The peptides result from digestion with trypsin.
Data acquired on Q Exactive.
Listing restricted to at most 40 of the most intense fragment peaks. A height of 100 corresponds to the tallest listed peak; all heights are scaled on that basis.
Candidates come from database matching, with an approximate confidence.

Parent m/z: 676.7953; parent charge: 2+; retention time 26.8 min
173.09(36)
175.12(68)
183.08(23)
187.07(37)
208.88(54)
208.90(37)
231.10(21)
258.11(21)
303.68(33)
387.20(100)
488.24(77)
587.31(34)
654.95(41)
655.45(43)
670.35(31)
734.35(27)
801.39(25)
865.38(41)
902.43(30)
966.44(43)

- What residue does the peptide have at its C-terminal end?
  Arginine (R)

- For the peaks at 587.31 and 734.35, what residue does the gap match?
  The observed gap, 147.04, agrees with the residue mass of methionine (M) with oxidation, 147.04.

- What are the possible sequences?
  EAGETMM[Oxidation]VTPDR
Reliability: 98%
Competing matches: none

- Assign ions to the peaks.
  173.09 a2+; 175.12 y1+; 183.08 b2-H2O+; 187.07 internal GE; 231.10 internal ET; 258.11 b3+; 387.20 y3+; 488.24 y4+; 587.31 y5+; 670.35 y6-CH4SO+; 734.35 y6+; 801.39 y7-CH4SO+; 865.38 y7+; 902.43 y8-CH4SO+; 966.44 y8+